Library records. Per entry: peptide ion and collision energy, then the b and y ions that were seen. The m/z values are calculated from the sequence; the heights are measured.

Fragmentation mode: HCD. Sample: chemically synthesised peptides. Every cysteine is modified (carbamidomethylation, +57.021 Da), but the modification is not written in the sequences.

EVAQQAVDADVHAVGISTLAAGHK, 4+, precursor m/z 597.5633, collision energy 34
pk 147.113 43 y1
pk 229.118 77 b2
pk 242.137 5 y5^2
pk 284.172 14 y2
pk 300.155 9 b3
pk 341.193 26 y3
pk 392.719 10 y8^2
pk 412.230 59 y4
pk 428.214 11 b4
pk 483.267 100 y5
pk 556.273 9 b5
pk 596.352 45 y6
pk 611.327 11 y19^3
pk 631.354 13 y13^2
pk 680.888 13 y14^2
pk 697.399 28 y7
pk 726.378 7 b7
pk 773.920 24 y16^2
pk 784.431 61 y8
pk 831.434 53 y17^2
pk 880.968 13 y18^2
pk 954.537 42 y10
pk 1053.605 40 y11
pk 1124.642 46 y12
pk 1261.701 18 y13

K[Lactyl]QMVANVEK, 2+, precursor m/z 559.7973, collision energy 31
pk 147.113 11 y1
pk 276.155 7 y2
pk 329.182 21 b2
pk 330.190 5 y6^2
pk 372.689 1 b6^2
pk 375.224 4 y3
pk 395.710 1 y7^2
pk 459.739 1 y8^2
pk 460.222 9 b3
pk 489.267 4 y4
pk 560.304 100 y5
pk 659.372 10 y6
pk 744.371 1 b6
pk 790.413 28 y7
pk 843.439 1 b7
pk 918.471 6 y8
pk 972.482 1 b8

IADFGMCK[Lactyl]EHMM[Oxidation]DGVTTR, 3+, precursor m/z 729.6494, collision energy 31
pk 175.119 100 y1
pk 185.128 52 b2
pk 300.155 67 b3
pk 377.214 14 y3
pk 476.283 2 y4
pk 504.245 9 b5
pk 533.304 22 y5
pk 596.758 5 y10^2
pk 635.286 2 b6
pk 648.331 10 y6
pk 696.816 11 y11^2
pk 795.367 12 y7
pk 870.862 30 y14^2
pk 926.407 4 y8
pk 956.391 2 b16^2
pk 1063.466 11 y9
pk 1192.509 7 y10

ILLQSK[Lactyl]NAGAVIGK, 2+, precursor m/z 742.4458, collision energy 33
pk 147.113 7 y1
pk 204.134 55 y2
pk 227.175 100 b2
pk 317.218 36 y3
pk 340.259 14 b3
pk 416.287 20 y4
pk 468.318 4 b4
pk 487.324 6 y5
pk 499.287 2 b9^2
pk 508.790 2 y10^2
pk 544.345 23 y6
pk 555.350 2 b5
pk 572.820 4 y11^2
pk 615.382 18 y7
pk 629.362 2 y12^2
pk 729.425 34 y8
pk 869.509 2 b7
pk 929.541 22 y9
pk 940.546 3 b8
pk 997.568 1 b9
pk 1016.573 78 y10
pk 1068.605 3 b10
pk 1144.632 29 y11
pk 1167.673 2 b11
pk 1257.716 30 y12
pk 1370.800 2 y13

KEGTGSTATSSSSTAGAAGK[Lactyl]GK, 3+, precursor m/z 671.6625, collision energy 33
pk 204.134 16 y2
pk 461.272 33 y4
pk 532.309 30 y5
pk 603.346 13 y6
pk 660.367 100 y7
pk 661.315 13 b7
pk 731.405 52 y8
pk 732.352 18 b8
pk 832.452 20 y9
pk 919.484 15 y10

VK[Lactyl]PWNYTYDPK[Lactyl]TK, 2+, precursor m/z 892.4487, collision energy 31
pk 147.113 86 y1
pk 248.160 100 y2
pk 300.192 29 b2
pk 397.245 3 b3
pk 412.213 1 y6^2
pk 448.277 2 y3
pk 545.329 52 y4
pk 583.324 2 b4
pk 660.356 5 y5
pk 694.330 1 y10^2
pk 697.367 1 b5
pk 742.856 10 y11^2
pk 819.396 1 b12^2
pk 823.420 11 y6
pk 860.430 54 b6
pk 924.467 12 y7
pk 1087.531 10 y8
pk 1124.541 2 b8
pk 1201.573 13 y9
pk 1387.653 1 y10
pk 1484.706 20 y11
pk 1637.785 1 b12

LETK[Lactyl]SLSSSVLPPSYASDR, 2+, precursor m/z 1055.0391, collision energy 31
pk 175.119 11 y1
pk 243.134 3 b2
pk 290.146 4 y2
pk 344.182 2 b3
pk 377.178 1 y3
pk 448.215 9 y4
pk 503.254 2 y9^2
pk 596.304 2 y11^2
pk 631.330 6 b5
pk 744.414 3 b6
pk 783.394 1 y15^2
pk 795.363 7 y7
pk 831.435 1 b15^2
pk 831.446 1 b7
pk 883.452 1 y16^2
pk 892.416 100 y8
pk 918.478 3 b8
pk 1005.500 22 y9
pk 1005.510 22 b9
pk 1104.568 6 y10
pk 1104.578 6 b10
pk 1191.600 7 y11
pk 1217.662 1 b11
pk 1278.632 10 y12
pk 1365.664 10 y13
pk 1478.749 4 y14
pk 1565.781 5 y15
pk 1866.944 1 y17

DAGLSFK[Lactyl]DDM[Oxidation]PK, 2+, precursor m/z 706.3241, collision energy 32
pk 147.113 33 y1
pk 187.071 37 b2
pk 244.093 100 b3
pk 244.166 24 y2
pk 391.201 15 y3
pk 484.723 6 y7^2
pk 506.228 15 y4
pk 528.239 11 y8^2
pk 613.292 6 y10^2
pk 621.255 18 y5
pk 821.371 26 y6
pk 906.420 1 b8
pk 968.439 13 y7
pk 1055.471 28 y8
pk 1168.483 1 b10
pk 1225.577 8 y10